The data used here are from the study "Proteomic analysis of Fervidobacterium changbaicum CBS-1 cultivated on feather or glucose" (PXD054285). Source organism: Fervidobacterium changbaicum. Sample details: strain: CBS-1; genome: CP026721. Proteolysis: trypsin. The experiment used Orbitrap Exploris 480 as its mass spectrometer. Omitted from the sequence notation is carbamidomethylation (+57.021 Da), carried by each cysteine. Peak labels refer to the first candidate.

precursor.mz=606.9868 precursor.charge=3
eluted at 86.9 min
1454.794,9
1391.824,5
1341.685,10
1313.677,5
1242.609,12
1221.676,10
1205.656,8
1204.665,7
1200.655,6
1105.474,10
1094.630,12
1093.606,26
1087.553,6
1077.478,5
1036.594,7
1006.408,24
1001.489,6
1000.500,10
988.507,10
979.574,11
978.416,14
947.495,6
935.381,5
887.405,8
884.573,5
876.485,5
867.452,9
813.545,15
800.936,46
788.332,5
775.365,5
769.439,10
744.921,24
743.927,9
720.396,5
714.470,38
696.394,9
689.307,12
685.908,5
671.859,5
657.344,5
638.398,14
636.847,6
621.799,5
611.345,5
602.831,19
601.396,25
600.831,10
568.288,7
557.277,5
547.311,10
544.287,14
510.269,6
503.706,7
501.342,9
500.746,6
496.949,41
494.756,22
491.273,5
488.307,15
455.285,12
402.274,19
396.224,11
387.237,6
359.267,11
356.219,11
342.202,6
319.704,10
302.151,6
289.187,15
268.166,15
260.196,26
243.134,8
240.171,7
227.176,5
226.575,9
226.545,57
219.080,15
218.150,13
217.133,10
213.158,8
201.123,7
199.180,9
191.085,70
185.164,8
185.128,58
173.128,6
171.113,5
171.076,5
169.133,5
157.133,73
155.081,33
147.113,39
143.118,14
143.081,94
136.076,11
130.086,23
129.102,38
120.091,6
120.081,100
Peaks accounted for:
| m/z | ion |
|---|---|
| 147.113 | y1 |
| 260.196 | y2 |
| 359.267 | y3 |
| 488.307 | y4 |
| 601.396 | y5 |
| 714.470 | y6 |
| 813.545 | y7 |
| 884.573 | y8 |
| 685.908 | y12²⁺ |
| 800.936 | y14²⁺ |
| 219.080 | b2 |
| 935.381 | b8 |
| 1006.408 | b9 |
| 503.706 | b9²⁺ |
| 1105.474 | b10 |
| 129.102 | y1-H2O |
| 130.086 | y1-NH3 |
| 191.085 | a2 |
| 978.416 | a9 |
| 1077.478 | a10 |
| 342.202 | internal-IEV |
| 356.219 | internal-IIE |
| 455.285 | internal-VIIE |
Suggested sequence: SMDDRIGCAVIIEVLK
Match confidence: 99%
Alternative assignments: n/a
Mass error: +0.3 ppm
Share of listed intensity explained: 30%
Backbone bonds with an ion: 10 of 15
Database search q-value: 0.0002
Protein match: M42 family peptidase (CBS1_07220, A0AAE5XCM4)
Protein's organism: Fervidobacterium changbaicum
Neutral mass: 1817.939 Da
Likely also present: AIFPGIQGGPLMHVIAAK, charge 3, m/z 607.35; its peaks: b2 185.128, y2 218.150, y3 289.187, y4 402.274, y5 501.342, y6 638.398, y7 769.439, y9 979.574, y10 1036.594, y12 1221.676